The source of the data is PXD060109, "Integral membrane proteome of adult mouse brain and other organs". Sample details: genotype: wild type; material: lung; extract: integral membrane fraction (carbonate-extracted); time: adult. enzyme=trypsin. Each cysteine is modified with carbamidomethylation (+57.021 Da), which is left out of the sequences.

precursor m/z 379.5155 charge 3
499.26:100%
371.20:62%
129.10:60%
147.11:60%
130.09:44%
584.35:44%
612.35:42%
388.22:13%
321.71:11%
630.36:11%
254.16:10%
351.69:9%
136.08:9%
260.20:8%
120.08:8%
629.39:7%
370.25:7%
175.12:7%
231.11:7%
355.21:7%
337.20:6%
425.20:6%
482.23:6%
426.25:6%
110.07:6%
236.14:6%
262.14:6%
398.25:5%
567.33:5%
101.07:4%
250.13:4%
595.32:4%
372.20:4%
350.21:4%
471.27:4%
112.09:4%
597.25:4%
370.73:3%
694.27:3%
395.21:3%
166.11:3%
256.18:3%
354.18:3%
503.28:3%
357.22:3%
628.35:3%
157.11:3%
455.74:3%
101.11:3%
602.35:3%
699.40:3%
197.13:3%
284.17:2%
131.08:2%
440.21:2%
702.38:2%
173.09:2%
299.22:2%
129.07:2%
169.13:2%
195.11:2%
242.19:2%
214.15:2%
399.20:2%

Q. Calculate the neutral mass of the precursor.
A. The neutral mass is 1135.525 Da, from (m/z − 1.00728) × 3.

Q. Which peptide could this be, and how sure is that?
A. RPTANGDYDK
Confidence: 0.99
Not ruled out: -

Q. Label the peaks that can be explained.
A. 129.10 = y1-H2O+ | 147.11 = y1+ | 130.09 = y1-NH3+ | 254.16 = b2+ | 136.08 = immonium Y | 355.21 = b3+ | 337.20 = b3-H2O+ | 425.20 = y3+ | 262.14 = y2+ | 112.09 = immonium R-NH3 | 597.25 = y5+ | 694.27 = y6-NH3+ | 101.11 = immonium K

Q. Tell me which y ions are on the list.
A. y1, y2, y3 and y5.

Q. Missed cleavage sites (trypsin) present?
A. It has none.

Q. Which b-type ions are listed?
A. b2 and b3.

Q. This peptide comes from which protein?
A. Claudin-5 (Cldn5, O54942), residues 205 to 214.